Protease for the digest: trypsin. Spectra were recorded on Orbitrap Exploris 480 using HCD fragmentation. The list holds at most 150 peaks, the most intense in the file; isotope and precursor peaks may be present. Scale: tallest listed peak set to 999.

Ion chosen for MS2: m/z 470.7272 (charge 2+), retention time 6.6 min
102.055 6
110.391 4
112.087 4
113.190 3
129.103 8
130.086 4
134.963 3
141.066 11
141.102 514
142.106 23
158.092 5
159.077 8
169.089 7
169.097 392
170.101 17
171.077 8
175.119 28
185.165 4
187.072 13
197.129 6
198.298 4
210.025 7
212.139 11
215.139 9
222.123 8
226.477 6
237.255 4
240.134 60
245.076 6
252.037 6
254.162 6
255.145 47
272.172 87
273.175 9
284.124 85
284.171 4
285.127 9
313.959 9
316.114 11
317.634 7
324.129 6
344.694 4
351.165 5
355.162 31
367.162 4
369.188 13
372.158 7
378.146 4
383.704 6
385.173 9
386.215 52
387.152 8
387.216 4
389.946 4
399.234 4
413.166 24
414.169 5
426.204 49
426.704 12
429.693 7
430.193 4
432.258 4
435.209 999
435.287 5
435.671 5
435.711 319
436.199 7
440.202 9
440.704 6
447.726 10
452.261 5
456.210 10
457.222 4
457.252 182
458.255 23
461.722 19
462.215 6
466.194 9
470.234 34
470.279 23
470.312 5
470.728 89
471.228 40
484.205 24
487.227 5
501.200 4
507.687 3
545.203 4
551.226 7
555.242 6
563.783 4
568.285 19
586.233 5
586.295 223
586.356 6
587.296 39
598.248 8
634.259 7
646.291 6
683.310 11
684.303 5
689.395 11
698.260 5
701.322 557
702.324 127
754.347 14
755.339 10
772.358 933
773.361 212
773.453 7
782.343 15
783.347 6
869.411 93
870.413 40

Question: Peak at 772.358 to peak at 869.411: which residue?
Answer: With a residue mass of 97.053, proline (P) matches the gap of 97.053.

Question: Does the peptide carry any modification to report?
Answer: No, none.

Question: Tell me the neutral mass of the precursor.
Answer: 939.440 Da, obtained as 2 × (m/z − 1.00728).

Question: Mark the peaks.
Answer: 435.21 y8++, 772.36 y7, 701.32 y6, 141.10 a2, 169.10 b2, 435.71 y8++ 13C, 586.30 y5, 773.36 y7 13C, 457.25 y4, 702.32 y6 13C, 869.41 y8, 470.73 precursor++, 272.17 y2, 284.12 internal-PAD, 240.13 b3, 386.22 y3, 426.20 y8-H2O++, 255.15 y2-NH3, 471.23 precursor++ 13C, 870.41 y8 13C, 587.30 y5 13C, 355.16 b4, 175.12 y1, 484.21 b5, 413.17 internal-PADE, 142.11 a2 13C, 458.26 y4 13C, 568.29 y5-H2O, 461.72 precursor-H2O++, 170.10 b2 13C, 754.35 y7-H2O, 369.19 y3-NH3, 187.07 internal-AD, 426.70 y8-H2O++ 13C, 683.31 y6-H2O, 212.14 a3, 316.11 internal-ADE, 755.34 y7-NH3, 456.21 a5, 466.19 b5-H2O, 285.13 internal-PAD 13C, 273.18 y2 13C, 387.15 internal-ADEA, 222.12 b3-H2O, 159.08 internal-AD-CO, 598.25 internal-PADEAN, 254.16 y2-H2O, 245.08 internal-DE, 555.24 b6, 462.22 precursor-NH3++, 102.06 imm. E, 158.09 y1-NH3, 351.17 y6++, 414.17 internal-PADE 13C, 112.09 imm. R-NH3, 387.22 y3 13C

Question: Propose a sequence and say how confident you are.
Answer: APADEANPR (firm, 99%)

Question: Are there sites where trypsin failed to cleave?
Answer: No missed cleavages.

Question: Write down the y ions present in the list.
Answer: y1, y2, y3, y4, y5, y6, y7 and y8.

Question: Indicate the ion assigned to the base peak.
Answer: The signal at m/z 435.209 is annotated y8++: the last 8 residues (PADEANPR), charge 2+.

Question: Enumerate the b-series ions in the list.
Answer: b2, b3, b4, b5 and b6.